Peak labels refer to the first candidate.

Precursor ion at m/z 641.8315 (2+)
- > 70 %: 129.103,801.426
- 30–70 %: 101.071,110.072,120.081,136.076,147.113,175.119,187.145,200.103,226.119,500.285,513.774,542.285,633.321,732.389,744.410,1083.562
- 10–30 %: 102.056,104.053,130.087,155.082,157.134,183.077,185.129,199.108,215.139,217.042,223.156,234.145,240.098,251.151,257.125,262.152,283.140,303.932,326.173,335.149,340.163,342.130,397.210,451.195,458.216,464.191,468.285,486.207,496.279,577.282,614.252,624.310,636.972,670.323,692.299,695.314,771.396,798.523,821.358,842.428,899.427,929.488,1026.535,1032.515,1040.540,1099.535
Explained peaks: 175.119 y1 +R, 500.285 y4 +PVE, 744.410 y6 +PF, 801.426 y7 +G, 929.488 y8 +Q, 1026.535 y9 +P, 513.774 y9 2+, 1083.562 y10 +G, 542.285 y10 2+, 200.103 b2 +AQ, 257.125 b3 +G, 183.077 b2-NH3, 240.098 b3-NH3, 633.321 precursor-NH3 2+, 283.140 int(QGP), 326.173 int(PVE), 340.163 int(GPQG), 101.071 Imm-Q, 102.056 Imm-E, 120.081 Imm-F
Assignment: AQGPQGPFPVER
Conf.: confident, 99%
Competing matches: none close
Modified residues: none; Calculated monoisotopic mass: 1281.6466 Da; Backbone bonds with an ion: 7 of 11; Protein match: Apoptosis facilitator Bcl-2-like protein 14 (Bcl2l14, Q9CPT0); Protein positions: 114-125; Observed mass: 1281.648 Da; Order not fixed by the main ion series: A1-Q2, P7-F8, P9-E11

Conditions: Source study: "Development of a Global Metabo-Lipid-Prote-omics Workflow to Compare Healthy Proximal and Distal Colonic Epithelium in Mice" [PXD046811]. Sample origin: Mus musculus. Sample conditions: genotype: wild type; health: healthy. Enzyme: trypsin. Instrument: Q Exactive HF-X, HCD.